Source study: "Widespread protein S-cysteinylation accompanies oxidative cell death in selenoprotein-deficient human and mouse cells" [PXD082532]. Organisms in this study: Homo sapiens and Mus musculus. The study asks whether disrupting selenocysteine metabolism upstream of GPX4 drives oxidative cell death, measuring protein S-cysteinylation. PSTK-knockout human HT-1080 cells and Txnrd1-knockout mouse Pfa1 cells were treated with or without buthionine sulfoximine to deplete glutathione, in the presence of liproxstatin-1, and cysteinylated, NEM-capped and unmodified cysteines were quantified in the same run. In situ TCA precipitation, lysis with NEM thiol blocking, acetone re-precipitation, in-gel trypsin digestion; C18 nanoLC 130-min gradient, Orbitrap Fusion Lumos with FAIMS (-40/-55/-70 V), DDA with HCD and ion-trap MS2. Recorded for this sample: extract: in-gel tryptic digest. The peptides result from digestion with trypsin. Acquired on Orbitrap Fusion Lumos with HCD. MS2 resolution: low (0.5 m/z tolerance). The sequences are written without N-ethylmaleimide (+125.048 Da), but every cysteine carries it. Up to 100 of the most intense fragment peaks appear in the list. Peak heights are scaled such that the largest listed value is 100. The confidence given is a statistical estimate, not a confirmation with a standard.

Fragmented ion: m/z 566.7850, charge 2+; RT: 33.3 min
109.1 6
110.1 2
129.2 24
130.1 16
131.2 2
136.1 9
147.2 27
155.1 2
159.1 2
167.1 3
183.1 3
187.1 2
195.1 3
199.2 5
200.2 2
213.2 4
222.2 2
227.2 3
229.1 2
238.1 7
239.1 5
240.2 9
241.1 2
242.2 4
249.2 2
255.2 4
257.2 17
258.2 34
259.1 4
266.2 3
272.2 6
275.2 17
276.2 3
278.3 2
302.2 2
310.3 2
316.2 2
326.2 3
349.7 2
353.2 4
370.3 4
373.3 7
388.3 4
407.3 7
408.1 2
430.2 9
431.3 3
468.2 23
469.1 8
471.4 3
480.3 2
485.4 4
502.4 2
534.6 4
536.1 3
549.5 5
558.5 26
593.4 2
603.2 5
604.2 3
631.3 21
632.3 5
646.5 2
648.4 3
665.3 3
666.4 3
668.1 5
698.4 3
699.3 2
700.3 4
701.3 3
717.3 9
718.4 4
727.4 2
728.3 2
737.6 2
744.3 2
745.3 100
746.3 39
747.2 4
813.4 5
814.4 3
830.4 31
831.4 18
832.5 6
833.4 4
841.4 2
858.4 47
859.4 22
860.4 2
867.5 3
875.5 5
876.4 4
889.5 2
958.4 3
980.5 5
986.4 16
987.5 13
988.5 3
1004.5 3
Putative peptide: [Gln->pyro-Glu]-QNYIENLQK
P(correct): 98%
Runners-up: none in contention
Modifications: cyclisation to pyroglutamate on the N-terminus
Chemical formula: C50H77N13O17
Theoretical neutral mass: 1131.5560 Da
Mass error: -0.5 ppm
Share of listed intensity explained: 54%
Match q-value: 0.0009
Protein match: RNA/RNP complex-1-interacting phosphatase (Dusp11, Q6NXK5)
Protein positions: 192-200
Taxon: Mus musculus
Measured neutral mass: 1131.555 Da
Order not shown by the fragments: Q1-N6
Assigned peaks: y1-H2O+ at 129.2 | immonium Y at 136.1 | y1+ at 147.2 | y2-H2O+ at 257.2 | y2-NH3+ at 258.2 | y2+ at 275.2 | y3-H2O+ at 370.3 | y3+ at 388.3 | b5+ or y5+ at 631.3 | a6+ at 717.3 | b6-NH3+ at 728.3 | b6+ at 745.3 | b6+ M+1 at 746.3 | a7+ at 830.4 | b7-NH3+ at 841.4 | b7+ at 858.4 | b7+ M+1 at 859.4 | y7-H2O+ at 889.5 | b8+ at 986.4 | y8-NH3+ at 1004.5